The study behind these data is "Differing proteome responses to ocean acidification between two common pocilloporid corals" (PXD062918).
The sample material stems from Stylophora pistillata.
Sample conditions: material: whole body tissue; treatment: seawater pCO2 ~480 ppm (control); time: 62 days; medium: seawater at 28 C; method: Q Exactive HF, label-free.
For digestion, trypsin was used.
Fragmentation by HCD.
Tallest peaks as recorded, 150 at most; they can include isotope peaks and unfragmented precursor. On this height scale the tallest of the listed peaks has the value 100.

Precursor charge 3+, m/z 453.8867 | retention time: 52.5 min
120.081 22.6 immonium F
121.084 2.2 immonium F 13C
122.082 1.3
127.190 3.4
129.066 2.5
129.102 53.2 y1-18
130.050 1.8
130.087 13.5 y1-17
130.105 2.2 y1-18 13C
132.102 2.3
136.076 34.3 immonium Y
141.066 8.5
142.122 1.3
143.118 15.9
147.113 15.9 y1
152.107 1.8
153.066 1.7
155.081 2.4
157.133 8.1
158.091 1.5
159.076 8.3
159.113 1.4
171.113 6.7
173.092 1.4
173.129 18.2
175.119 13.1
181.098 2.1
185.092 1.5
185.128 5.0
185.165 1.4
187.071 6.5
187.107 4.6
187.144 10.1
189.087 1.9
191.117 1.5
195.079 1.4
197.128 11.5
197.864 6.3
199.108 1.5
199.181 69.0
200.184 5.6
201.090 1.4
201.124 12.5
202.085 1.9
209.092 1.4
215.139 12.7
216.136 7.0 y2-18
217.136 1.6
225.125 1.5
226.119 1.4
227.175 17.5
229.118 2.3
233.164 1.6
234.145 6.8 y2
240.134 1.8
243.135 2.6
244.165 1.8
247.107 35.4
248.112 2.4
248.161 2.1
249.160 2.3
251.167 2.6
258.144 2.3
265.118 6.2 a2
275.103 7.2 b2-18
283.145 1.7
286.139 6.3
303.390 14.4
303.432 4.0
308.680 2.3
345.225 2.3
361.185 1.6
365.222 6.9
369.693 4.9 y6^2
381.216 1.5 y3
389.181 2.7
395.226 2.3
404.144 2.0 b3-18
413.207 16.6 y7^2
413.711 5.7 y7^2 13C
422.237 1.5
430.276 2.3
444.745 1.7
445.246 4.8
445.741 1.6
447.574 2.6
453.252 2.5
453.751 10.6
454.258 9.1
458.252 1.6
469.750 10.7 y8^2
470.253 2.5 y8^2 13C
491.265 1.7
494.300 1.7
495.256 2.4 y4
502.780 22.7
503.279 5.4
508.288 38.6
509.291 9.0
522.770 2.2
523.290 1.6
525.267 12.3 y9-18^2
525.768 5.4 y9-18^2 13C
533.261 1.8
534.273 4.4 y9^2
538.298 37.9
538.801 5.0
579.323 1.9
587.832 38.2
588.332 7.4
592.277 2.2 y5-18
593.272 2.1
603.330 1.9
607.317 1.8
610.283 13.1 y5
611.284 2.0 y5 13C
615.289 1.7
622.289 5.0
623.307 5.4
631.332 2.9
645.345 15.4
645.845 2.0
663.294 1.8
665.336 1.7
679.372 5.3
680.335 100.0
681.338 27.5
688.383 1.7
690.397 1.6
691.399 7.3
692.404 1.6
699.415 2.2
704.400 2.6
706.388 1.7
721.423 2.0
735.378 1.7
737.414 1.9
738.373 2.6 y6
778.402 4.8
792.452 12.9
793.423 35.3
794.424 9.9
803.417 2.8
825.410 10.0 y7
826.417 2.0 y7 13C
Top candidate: EYELSKDNFSK - 0.99
PTMs: none
Calculated mass: 1358.6354 Da
Error: +2.1 ppm
Cleavages seen: 9 of 10
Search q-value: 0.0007
Neutral mass: 1358.638 Da
Order not shown by the fragments: E1-Y2